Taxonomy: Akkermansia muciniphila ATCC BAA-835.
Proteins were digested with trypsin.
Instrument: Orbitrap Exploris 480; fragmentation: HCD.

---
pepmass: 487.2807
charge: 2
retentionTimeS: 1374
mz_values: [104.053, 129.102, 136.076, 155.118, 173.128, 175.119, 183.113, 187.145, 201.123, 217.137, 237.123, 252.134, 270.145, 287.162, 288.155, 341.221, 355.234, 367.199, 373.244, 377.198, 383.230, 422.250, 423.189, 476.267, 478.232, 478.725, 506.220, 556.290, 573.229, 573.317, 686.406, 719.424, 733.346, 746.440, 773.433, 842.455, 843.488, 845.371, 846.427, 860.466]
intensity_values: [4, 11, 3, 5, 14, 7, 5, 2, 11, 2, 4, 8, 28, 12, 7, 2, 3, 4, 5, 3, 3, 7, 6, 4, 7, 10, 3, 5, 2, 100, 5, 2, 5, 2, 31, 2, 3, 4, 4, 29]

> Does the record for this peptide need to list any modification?
No, nothing to report.

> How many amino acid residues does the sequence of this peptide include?
Length: 9 residues.

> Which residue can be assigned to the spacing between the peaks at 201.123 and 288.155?
Taking the difference yields 87.032, in agreement with serine (S), residue mass 87.032.

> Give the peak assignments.
y1 +R = 175.119, y3 +MA = 377.198, y4 +V = 476.267, y5 +P = 573.317, y5²⁺ = 287.162, y6 +I = 686.406, y7 +S = 773.433, y8 +S = 860.466, b2 +IS = 201.123, b3 +S = 288.155, y5-NH3 = 556.290, y8-H2O = 842.455, b2-H2O = 183.113, b3-H2O = 270.145, b4-H2O = 383.230, a2 = 173.128, imm M = 104.053

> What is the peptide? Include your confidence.
ISSIPVMAR
Confidence: 0.99
Close rivals: n/a

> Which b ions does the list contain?
b2 and b3.